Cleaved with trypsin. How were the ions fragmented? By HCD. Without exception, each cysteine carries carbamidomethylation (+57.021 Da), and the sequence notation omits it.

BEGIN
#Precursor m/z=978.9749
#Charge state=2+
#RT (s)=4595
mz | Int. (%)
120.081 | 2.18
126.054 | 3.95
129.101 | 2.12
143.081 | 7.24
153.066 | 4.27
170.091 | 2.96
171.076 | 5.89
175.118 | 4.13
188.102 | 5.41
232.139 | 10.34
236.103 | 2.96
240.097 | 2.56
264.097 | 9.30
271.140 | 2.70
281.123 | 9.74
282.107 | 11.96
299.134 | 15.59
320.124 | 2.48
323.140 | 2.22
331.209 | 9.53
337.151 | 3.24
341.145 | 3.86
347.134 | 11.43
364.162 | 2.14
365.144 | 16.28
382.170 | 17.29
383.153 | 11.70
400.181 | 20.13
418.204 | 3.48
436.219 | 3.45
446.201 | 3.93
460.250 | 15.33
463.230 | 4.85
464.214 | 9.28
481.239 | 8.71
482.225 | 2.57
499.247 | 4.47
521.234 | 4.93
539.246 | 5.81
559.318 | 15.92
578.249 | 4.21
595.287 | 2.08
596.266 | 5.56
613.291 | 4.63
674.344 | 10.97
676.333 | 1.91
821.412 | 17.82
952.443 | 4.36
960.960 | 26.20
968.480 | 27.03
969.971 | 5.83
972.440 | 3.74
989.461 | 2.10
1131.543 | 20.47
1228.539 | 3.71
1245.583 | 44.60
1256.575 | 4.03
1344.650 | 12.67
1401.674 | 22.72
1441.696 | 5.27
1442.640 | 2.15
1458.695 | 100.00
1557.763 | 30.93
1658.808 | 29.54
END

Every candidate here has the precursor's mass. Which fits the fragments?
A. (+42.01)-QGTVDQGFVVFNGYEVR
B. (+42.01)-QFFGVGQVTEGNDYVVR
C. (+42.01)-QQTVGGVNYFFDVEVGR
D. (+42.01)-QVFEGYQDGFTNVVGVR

Option C, (+42.01)-QQTVGGVNYFFDVEVGR. b and y ions matched to peaks: 2 for A, 2 for B, 21 for C and 3 for D.

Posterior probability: 0.99
Peak identities: 120.081 -> immonium F, 143.081 -> a1, 171.076 -> b1, 175.118 -> y1, 232.139 -> y2, 271.140 -> a2, 281.123 -> b2-H2O, 282.107 -> b2-NH3, 299.134 -> b2, 331.209 -> y3, 382.170 -> b3-H2O, 383.153 -> b3-NH3, 400.181 -> b3, 460.250 -> y4, 481.239 -> b4-H2O, 482.225 -> b4-NH3, 499.247 -> b4, 539.246 -> b5-NH3, 559.318 -> y5, 595.287 -> b6-H2O, 596.266 -> b6-NH3, 613.291 -> b6, 674.344 -> y6, 821.412 -> y7, 968.480 -> y8, 969.971 -> parent-H2O 2+, 972.440 -> b9-NH3, 989.461 -> b9, 1131.543 -> y9, 1245.583 -> y10, 1344.650 -> y11, 1401.674 -> y12, 1458.695 -> y13, 1557.763 -> y14, 1658.808 -> y15